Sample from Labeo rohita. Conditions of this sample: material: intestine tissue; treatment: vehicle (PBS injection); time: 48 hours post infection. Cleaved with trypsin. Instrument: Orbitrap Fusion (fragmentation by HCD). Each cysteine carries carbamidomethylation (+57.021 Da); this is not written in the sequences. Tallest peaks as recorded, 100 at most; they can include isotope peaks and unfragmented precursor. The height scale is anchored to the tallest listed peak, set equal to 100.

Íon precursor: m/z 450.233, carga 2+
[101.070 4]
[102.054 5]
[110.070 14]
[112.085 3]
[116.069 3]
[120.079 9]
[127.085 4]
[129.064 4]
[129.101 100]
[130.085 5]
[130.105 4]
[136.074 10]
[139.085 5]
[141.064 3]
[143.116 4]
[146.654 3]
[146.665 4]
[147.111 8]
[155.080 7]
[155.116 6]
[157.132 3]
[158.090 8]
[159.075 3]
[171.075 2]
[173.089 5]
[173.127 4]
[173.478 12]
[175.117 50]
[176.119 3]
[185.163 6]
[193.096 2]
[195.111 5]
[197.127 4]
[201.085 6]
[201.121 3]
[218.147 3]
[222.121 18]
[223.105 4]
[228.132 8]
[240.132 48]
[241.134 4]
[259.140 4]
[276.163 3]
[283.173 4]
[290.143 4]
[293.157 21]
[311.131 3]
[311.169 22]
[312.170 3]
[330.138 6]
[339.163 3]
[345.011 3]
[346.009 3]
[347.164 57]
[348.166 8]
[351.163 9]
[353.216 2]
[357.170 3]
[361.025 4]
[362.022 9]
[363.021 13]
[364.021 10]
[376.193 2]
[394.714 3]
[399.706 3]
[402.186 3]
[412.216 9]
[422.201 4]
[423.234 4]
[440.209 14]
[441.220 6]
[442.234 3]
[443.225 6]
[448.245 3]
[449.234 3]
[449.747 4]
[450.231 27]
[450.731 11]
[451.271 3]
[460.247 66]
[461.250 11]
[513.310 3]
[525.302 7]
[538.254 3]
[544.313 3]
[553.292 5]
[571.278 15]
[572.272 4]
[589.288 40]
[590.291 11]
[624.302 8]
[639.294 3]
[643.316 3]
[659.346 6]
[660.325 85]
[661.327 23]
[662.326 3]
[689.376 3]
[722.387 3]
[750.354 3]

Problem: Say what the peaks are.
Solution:
175.117,y1
290.143,y2
347.164,y3
460.247,y4
589.288,y5
660.325,y6
394.714,y7(2+)
240.132,b2
311.169,b3
440.209,b4
553.292,b5
158.090,y1-17
330.138,y3-17
442.234,y4-18
443.225,y4-17
571.278,y5-18
222.121,b2-18
223.105,b2-17
293.157,b3-18
422.201,b4-18
283.173,a3
412.216,a4
441.220,prec-18(2+)
450.231,prec(2+)
173.089,internal AE-28
201.085,internal AE
101.070,immonium Q
102.054,immonium E
112.085,immonium R-17
176.119,y1 iso1
241.134,b2 iso1
312.170,b3 iso1
348.166,y3 iso1
450.731,prec(2+) iso1
461.250,y4 iso1
590.291,y5 iso1
661.327,y6 iso1
662.326,y6 iso2

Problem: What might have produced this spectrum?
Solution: [-17.0265]-QKAELGDR [0.99]

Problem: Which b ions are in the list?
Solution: b2, b3, b4 and b5.

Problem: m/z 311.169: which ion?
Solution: m/z 311.169, ion b3, the first 3 residues (QKA), charge 1+.